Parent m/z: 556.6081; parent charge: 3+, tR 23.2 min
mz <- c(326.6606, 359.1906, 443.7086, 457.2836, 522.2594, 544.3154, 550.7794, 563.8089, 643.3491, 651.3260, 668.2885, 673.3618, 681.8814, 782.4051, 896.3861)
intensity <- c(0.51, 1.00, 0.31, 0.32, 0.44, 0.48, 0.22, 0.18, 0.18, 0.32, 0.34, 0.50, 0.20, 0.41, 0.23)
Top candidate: ADKEAHAYLFYPDK
Estimated confidence: 0.90
Modified residues: none; Mass error: +2.0 ppm; Explained intensity: 53%; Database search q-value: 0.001; Precursor neutral mass: 1666.802 Da
Fragment matches: 326.6606: b6(2+); 359.1906: y3; 443.7086: b8(2+); 522.2594: y4; 651.3260: y5-H2O; 782.4051: y6

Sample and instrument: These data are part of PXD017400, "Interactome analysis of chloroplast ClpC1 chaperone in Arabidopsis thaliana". Sample from Arabidopsis thaliana. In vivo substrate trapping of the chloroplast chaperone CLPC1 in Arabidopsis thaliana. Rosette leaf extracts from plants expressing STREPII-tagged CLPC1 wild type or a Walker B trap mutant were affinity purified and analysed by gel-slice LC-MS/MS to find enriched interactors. Recorded for this sample: material: rosette leaf, StrepTactin affinity eluate. The protease here was trypsin. Mass spectrometer: Q Exactive.